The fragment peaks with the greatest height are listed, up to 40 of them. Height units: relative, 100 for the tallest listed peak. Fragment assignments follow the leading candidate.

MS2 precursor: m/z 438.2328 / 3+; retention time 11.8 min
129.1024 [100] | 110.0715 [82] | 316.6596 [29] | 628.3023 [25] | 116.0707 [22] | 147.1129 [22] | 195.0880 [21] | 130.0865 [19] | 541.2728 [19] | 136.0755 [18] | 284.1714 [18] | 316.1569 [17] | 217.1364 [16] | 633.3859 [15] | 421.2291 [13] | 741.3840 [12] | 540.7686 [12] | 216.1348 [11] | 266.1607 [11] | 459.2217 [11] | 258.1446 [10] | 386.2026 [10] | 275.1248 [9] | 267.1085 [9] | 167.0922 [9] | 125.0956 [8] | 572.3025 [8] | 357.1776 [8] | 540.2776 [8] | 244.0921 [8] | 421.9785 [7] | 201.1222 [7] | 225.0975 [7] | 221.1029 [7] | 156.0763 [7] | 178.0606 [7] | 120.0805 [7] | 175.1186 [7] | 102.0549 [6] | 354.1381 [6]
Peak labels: y1 +K (147.11), y4 +HEQ (541.27), y5 +S (628.30), y6 +L (741.38), b2 +SK (216.13), b4 +QD (459.22), b5 +L (572.30), y1-H2O (129.10), y1-NH3 (130.09), y2-NH3 (258.14), y3-H2O (386.20), y9-H2O^2 (540.28), y9-NH3^2 (540.77), int SHE (354.14), int QDL (357.18), imm(E) (102.05), imm(H) (110.07)
Best candidate: SKQDLLSHEQK
Certainty: 99%
Mods: none
Theoretical neutral mass: 1311.6783 Da
Backbone bonds with an ion: 6 of 10
Protein match: Semenogelin-2 (SEMG2, Q02383)
Location: 533-543
Organism: Homo sapiens
Neutral mass: 1311.677 Da
Stretches of unproven order: S1-K2, Q3-D4, H8-Q10

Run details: Derived from Homo sapiens. Experimental condition: material: sperm; extract: acid-extracted protamines, gel bands of protamine 1 and 2. Digestion enzyme: trypsin. The measurements were made on Orbitrap Fusion Lumos.